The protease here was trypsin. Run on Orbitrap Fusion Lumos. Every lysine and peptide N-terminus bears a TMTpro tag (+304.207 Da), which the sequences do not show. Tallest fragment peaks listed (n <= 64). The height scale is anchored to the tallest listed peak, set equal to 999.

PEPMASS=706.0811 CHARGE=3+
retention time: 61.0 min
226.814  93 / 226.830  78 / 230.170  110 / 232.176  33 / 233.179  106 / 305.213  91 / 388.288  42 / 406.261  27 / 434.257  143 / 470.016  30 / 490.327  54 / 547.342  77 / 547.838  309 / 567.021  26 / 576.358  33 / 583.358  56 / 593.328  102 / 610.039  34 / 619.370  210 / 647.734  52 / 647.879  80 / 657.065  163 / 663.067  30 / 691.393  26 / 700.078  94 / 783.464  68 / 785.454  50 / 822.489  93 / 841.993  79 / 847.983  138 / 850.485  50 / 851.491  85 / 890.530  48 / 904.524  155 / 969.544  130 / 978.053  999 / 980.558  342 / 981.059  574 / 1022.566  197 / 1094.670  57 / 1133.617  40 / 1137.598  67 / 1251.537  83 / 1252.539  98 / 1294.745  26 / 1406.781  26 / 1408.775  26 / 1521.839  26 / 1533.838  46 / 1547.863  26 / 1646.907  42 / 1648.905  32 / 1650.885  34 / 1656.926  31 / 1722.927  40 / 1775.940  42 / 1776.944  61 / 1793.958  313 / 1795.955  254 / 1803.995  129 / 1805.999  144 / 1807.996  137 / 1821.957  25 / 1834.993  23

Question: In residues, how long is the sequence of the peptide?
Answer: 10 residues long.

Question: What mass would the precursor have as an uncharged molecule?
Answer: With 1.00728 as the proton mass, (m/z − 1.00728) × 3 = 2115.221 Da.

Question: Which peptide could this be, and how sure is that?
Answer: ELKDAEKELE
Confidence in the match: secure, 99%

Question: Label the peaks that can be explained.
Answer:
305.21: intact tag
406.26: a1
434.26: b1
490.33: b3++
547.34: b2
547.84: b4++
583.36: b5++
619.37: internal-KDA
647.88: b6++
691.39: internal-EKE
700.08: p-H2O+++
785.45: y8++
822.49: y4
841.99: y9++
1022.57: y6
1094.67: b4
1137.60: y7
1294.75: b6

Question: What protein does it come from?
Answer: Competence protein ComL (comL, Q6MRG1), residues 236 to 245.

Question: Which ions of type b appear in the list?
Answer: b1, b2, b3, b4, b5 and b6.

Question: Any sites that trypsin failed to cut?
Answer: 2 left uncut: after K3 and K7.

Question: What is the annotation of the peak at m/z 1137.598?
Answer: m/z 1137.598 = y7; the last 7 residues (DAEKELE), charge 1+.